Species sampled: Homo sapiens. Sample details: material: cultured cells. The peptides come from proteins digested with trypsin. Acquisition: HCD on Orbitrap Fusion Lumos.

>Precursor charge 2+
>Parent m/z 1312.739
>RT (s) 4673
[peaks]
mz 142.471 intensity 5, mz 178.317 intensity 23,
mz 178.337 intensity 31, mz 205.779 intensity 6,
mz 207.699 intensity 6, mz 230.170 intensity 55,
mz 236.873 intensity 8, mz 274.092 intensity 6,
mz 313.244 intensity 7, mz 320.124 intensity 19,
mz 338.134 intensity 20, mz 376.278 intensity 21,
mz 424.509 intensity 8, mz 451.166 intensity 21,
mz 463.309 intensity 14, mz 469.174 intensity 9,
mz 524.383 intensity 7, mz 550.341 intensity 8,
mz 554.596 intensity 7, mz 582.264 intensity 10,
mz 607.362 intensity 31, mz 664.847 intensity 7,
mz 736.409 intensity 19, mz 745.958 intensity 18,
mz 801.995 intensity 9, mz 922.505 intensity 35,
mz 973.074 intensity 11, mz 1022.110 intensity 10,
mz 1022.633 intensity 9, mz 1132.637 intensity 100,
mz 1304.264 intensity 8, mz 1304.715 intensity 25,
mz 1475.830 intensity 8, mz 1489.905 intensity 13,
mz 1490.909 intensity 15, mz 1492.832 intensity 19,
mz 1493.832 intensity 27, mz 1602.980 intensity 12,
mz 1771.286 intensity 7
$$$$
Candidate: SYSMIVNNLLK[TMT6plex]PISVEGSSK[TMT6plex] [99%]
Chemical formula: C111[13C]8H200N26[15N]2O35S
Calculated monoisotopic mass: 2623.4661 Da
Explained intensity: 70%
Cleavages seen: 12 of 19
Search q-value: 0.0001
Protein's organism: Homo sapiens
Order not shown by the fragments: S1-S3, V6-L9, P12-I13, S14-V15
Peak labels: tag ion = 230.170 | b3-H2O = 320.124 | b3 = 338.134 | y1 = 376.278 | b4-H2O = 451.166 | y2 = 463.309 | b4 = 469.174 | y3 = 550.341 | b5 = 582.264 | y4 = 607.362 | y5 = 736.409 | y11++ = 801.995 | y7 = 922.505 | y15++ = 1022.110 | y9 = 1132.637 | b11-NH3 = 1475.830 | y10 = 1489.905 | y10 isotope = 1490.909 | b11 = 1492.832 | b11 isotope = 1493.832 | y11 = 1602.980